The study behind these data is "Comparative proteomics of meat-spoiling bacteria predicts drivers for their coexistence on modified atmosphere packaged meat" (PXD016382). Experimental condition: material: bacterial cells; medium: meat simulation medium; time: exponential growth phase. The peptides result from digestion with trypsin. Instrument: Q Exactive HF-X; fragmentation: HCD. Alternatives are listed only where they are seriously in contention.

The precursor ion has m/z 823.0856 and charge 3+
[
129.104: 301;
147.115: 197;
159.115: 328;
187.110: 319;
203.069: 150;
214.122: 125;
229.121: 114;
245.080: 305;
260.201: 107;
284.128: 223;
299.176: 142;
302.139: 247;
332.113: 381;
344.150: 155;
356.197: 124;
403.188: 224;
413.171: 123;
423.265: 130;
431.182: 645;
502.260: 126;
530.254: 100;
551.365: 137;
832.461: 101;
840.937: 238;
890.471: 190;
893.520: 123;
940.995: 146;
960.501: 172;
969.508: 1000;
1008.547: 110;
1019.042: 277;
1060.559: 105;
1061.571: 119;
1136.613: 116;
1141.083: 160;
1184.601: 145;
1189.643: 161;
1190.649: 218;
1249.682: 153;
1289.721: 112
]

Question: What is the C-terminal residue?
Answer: Lysine, written K.

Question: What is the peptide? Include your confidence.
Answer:
- VSDEVGTVNTSELQDNIDKYLK - 90%

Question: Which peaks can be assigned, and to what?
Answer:
129.104	y1-H2O
147.115	y1
159.115	a2
187.110	b2
203.069	int(SD)
214.122	int(VN)
229.121	int(EV)
245.080	int(DE)
260.201	y2
284.128	b3-H2O
302.139	b3
332.113	int(SDE)
344.150	int(DEV)
403.188	a4
413.171	b4-H2O
423.265	y3
431.182	b4
502.260	a5
530.254	b5
551.365	y4
840.937	y14^2
890.471	y15^2
893.520	y7
940.995	y16^2
960.501	y17-H2O^2
969.508	y17^2
1008.547	y8
1019.042	y18^2
1136.613	y9
1141.083	y20^2
1184.601	y21^2